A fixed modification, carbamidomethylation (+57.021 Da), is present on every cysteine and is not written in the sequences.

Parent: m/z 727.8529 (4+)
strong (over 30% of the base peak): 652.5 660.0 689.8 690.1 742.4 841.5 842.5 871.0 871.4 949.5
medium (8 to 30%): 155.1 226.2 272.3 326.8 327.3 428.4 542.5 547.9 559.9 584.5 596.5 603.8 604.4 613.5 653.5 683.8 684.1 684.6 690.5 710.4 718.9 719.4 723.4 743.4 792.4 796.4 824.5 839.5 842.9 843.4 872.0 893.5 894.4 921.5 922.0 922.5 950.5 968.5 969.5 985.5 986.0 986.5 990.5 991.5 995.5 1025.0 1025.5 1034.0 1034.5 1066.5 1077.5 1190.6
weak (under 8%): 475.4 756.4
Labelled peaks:
272.3  y(2) +PR
652.5  y(6)
326.8  y(6)++
949.5  y(9) +PAE
475.4  y(9)++
1077.5  y(10) +Q
1190.6  y(11) +L
756.4  y(14)++ +SPH
871.0  y(17)++ +GGD
986.0  y(20)++ +GAT
1034.5  y(21)++ +P
690.1  y(21)+++
613.5  b(13)++
824.5  b(8)-H2O
921.5  y(18)++ or b(9)-H2O
653.5  y(6) iso1
950.5  y(9) iso1
Possible peptides:
- (+43.01)-ADANKAEVPGATGGDSPHLQPAEPPGEPR: 0.50
- ADANK(+43.01)AEVPGATGGDSPHLQPAEPPGEPR: 0.35
Taxon: Homo sapiens
Neutral mass: 2907.382 Da

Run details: Sample origin: Homo sapiens. The protein sample was treated with trypsin for digestion. MS/MS on Orbitrap Fusion Lumos, fragmentation by HCD. MS2 resolution: low (0.5 m/z tolerance).